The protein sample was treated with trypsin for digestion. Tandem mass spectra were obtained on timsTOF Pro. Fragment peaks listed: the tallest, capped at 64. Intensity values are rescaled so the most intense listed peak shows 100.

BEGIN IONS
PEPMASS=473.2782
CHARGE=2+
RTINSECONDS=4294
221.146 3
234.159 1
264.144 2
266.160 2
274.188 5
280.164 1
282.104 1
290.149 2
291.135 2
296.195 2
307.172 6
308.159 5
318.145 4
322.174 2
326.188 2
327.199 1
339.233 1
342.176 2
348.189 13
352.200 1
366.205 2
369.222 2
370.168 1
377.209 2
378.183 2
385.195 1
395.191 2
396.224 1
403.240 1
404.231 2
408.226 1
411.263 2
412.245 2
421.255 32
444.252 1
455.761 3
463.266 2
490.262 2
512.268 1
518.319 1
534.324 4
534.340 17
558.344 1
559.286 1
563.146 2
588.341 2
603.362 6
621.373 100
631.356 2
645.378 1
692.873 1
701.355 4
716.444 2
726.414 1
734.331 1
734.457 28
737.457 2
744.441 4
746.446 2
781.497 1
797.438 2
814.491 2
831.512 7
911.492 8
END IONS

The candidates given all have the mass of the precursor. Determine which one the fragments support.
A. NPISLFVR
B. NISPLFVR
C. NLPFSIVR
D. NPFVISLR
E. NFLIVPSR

The peptide is NPISLFVR (A). Per candidate, the matched b and y ions number 6 for A, 4 for B, 4 for C, 2 for D and 1 for E.

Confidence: 99%
Peaks accounted for:
274.188	y2
421.255	y3
534.340	y4
621.373	y5
734.457	y6
831.512	y7
404.231	y3-NH3
603.362	y5-H2O
716.444	y6-H2O
814.491	y7-NH3
308.159	b3-NH3
395.191	b4-NH3
411.263	internal-PISL